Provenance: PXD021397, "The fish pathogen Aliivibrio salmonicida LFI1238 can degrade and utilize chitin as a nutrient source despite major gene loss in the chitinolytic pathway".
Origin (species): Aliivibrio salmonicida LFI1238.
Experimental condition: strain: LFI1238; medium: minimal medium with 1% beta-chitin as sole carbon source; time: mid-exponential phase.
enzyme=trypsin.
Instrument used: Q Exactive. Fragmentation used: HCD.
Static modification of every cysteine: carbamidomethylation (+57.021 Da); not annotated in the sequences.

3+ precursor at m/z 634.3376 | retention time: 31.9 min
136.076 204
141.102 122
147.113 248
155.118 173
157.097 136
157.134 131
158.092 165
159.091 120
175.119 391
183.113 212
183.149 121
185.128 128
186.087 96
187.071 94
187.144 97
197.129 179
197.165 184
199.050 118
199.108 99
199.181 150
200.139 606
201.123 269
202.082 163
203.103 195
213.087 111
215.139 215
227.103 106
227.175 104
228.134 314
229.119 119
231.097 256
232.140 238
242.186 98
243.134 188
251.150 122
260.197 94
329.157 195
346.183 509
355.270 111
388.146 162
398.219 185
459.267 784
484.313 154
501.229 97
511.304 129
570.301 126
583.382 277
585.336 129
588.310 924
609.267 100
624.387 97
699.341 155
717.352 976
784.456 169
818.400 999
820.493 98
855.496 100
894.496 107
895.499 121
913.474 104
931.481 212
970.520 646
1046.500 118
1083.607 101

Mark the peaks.
y1+ at 175.119, y2+ at 232.140, y3+ at 346.183, y4+ at 459.267, y5+ at 588.310, y6+ at 717.352, y7+ at 818.400, y8+ at 931.481, b2+ at 242.186, b3+ at 355.270, b4+ at 484.313, b5+ at 583.382, b7+ at 784.456, b8+ at 855.496, b9+ at 970.520, b10+ at 1083.607, y1-NH3+ at 158.092, y3-NH3+ at 329.157, y5-H2O+ at 570.301, y6-H2O+ at 699.341, y8-H2O+ at 913.474, int(NA) at 186.087, int(AD) at 187.071, int(LT-CO) at 187.144, int(LT-H2O) at 197.129, int(IL-CO) at 199.181, int(LN-CO) at 200.139, int(EV-CO) at 201.123, int(SN) at 202.082, int(TE-CO) at 203.103, int(TE-H2O) at 213.087, int(LT) at 215.139, int(IL) at 227.175, int(LN) at 228.134, int(EV) at 229.119, int(TE) at 231.097, int(LE) at 243.134, int(SNAD) at 388.146

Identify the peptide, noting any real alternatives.
KILEVSNADLTEELNGR
Confidence: 99%
Other contenders: none found

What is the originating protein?
Phosphoribosylformylglycinamidine cyclo-ligase (purM, B6EJU3), residues 200 to 216.

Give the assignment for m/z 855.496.
That peak, m/z 855.496, is b8+: the first 8 residues (KILEVSNA), charge 1+.

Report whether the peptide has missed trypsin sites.
1, on the C-terminal side of K1.